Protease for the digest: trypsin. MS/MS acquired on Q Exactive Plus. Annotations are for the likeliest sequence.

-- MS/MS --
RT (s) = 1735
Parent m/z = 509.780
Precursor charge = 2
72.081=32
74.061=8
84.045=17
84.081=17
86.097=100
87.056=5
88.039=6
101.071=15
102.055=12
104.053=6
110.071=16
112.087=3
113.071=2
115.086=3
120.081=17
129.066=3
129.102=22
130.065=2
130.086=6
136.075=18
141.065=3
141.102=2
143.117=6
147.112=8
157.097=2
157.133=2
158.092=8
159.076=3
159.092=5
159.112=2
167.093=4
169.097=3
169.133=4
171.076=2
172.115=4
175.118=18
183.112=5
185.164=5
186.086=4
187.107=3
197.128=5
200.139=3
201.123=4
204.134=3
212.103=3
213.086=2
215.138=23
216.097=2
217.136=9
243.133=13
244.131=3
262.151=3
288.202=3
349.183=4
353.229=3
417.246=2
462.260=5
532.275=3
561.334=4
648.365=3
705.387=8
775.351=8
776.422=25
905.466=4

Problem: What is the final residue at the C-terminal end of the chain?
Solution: The residue is arginine (R).

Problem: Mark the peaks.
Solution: 175.12 = y1 +R, 262.15 = y2 +S, 349.18 = y3 +S, 561.33 = y5 +VL, 648.37 = y6 +S, 705.39 = y7 +G, 776.42 = y8 +A, 905.47 = y9 +E, 243.13 = b2 +LE, 158.09 = y1-17, 215.14 = a2, 101.07 = internal AG-28, 129.07 = internal AG, 159.11 = internal SV-28, 169.10 = internal SV-18, 183.11 = internal LS-18, 187.11 = internal SV, 201.12 = internal LS, 216.10 = internal AGS, 72.08 = imm(V), 84.05 = imm(E-18), 86.10 = imm(L/I), 102.06 = imm(E), 112.09 = imm(R-17)

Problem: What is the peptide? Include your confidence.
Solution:
* LEAGSVLSSR: very strong, 99%

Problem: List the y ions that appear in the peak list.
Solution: y1, y2, y3, y5, y6, y7, y8 and y9.

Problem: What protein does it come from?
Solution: Uncharacterized protein (PTTT1_LOCUS11154, A0A8J9SYL6), residues 1114 to 1123.

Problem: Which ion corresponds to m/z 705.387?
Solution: At m/z 705.387 the ion is y7, which denotes the last 7 residues (GSVLSSR), charge 1+.